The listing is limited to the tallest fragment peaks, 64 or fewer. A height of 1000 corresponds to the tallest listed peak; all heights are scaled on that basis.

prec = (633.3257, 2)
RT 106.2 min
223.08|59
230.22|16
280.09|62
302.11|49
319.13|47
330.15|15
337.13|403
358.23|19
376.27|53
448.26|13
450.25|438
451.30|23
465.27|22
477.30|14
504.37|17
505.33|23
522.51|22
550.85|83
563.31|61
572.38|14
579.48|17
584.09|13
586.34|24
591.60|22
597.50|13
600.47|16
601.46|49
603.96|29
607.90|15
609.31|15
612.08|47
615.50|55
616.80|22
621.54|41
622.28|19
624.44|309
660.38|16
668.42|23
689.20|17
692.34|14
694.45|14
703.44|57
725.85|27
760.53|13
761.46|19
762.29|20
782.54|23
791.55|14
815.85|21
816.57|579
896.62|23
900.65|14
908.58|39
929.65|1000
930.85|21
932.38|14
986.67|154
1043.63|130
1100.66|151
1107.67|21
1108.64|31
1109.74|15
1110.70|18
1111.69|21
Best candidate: [+229.1629]-VNEMIIGGGM[+15.9949] [99%]
Modifications: a TMT 6/10/11-plex tag on the N-terminus and oxidation on M10
Elemental formula: C50[13C]4H93N12[15N]O17S2
Calculated mass: 1264.6358 Da
Matched intensity: 75%
Backbone bonds with an ion: 6 of 9
Matched peaks: 929.65 -> b6+; 816.57 -> b5+; 450.25 -> y5+; 337.13 -> y4+; 624.44 -> precursor-H2O++; 986.67 -> b7+; 1100.66 -> b9+; 1043.63 -> b8+; 280.09 -> y3+; 563.31 -> y6+; 223.08 -> y2+; 703.44 -> b4+; 319.13 -> y4-H2O+; 451.30 -> y5+ isotope; 930.85 -> b6+ isotope

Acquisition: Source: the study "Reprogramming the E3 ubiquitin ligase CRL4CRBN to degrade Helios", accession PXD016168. The sample originates from Homo sapiens. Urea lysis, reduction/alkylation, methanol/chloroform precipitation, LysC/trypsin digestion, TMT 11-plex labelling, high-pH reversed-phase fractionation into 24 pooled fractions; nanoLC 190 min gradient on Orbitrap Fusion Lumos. Experimental condition: run type: fraction series; strain: Jurkat; material: cells; health: T-cell acute lymphoblastic leukemia cell line; time: 4 hours; tmt channels: vehicle (DMSO) x3, ALV1 1 µM, ALV2 1 µM; fraction: 12. Protease for the digest: trypsin. Precursors were fragmented using CID; instrument: Orbitrap Fusion Lumos. Fragment m/z values are accurate only to about 0.5.